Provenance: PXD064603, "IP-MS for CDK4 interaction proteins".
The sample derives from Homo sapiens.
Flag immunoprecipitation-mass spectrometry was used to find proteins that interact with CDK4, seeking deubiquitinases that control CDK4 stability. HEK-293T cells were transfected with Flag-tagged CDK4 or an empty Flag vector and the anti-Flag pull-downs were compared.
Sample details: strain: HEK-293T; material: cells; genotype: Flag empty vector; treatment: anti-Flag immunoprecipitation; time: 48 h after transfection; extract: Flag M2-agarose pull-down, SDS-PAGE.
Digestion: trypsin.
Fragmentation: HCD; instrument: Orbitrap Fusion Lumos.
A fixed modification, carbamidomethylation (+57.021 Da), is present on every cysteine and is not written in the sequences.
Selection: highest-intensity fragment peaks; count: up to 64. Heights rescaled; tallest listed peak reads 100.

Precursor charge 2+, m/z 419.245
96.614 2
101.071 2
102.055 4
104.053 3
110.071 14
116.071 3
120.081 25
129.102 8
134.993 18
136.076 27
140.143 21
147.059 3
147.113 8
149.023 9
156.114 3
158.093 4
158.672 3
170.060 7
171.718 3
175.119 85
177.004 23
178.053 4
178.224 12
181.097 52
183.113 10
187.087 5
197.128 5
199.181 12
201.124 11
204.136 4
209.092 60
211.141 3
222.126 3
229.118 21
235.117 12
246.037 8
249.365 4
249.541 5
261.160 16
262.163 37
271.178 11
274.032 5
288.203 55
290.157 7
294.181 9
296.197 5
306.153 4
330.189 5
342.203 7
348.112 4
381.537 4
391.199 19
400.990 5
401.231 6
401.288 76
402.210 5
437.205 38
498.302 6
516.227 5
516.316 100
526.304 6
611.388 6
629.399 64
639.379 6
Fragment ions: y1 = 175.119 | y2 = 288.203 | y3 = 401.288 | y4 = 516.316 | y5 = 629.399 | b2 = 209.092 | b4 = 437.205 | y1-NH3 = 158.093 | y2-NH3 = 271.178 | y4-H2O = 498.302 | y5-H2O = 611.388 | a2 = 181.097 | a3 = 294.181 | int(LD-CO) = 201.124 | int(LD) = 229.118 | int(LDL) = 342.203 | Imm-Q = 101.071
Plausible peptides:
- [-17.0265]-QPLDLIR (near certain, 98%)
Chemical formula: C38H64N10O11
Bond coverage: 5 of 6
Precursor neutral mass: 836.475 Da
Order not shown by the fragments: Q1-P2